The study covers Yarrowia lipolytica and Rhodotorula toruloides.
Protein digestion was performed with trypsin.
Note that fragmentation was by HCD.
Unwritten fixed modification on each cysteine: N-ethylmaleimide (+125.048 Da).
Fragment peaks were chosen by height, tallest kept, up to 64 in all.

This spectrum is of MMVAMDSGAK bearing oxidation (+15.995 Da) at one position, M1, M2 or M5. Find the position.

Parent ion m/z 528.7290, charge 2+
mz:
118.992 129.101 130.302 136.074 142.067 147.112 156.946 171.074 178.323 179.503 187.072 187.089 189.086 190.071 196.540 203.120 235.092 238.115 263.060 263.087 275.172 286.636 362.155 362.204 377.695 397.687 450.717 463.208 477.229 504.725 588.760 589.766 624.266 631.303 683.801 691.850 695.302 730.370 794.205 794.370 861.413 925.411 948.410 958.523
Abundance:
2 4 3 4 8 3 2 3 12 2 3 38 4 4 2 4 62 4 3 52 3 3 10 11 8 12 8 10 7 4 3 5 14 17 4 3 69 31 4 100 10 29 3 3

The site turns out to be M5: MMVAM[+15.9949]DSGAK. A fit to b2 at 263.087, y7 at 695.302 and y8 at 794.370 is obtained with M5 and not with M2. There is a fit between b2 at 263.087, y7 at 695.302 and y8 at 794.370 and M5, and none between b2 at 263.087, y7 at 695.302 and y8 at 794.370 and M1.

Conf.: 99%
Ion assignments: 794.370 y8 | 695.302 y7 | 235.092 a2 | 263.087 b2 | 730.370 y8-CH4SO | 925.411 y9 | 631.303 y7-CH4SO | 624.266 y6 | 397.687 y8++ | 362.204 y4 | 463.208 y9++ | 861.413 y9-CH4SO | 362.155 b3 | 477.229 y5 | 129.101 y1-H2O | 147.112 y1 | 275.172 y3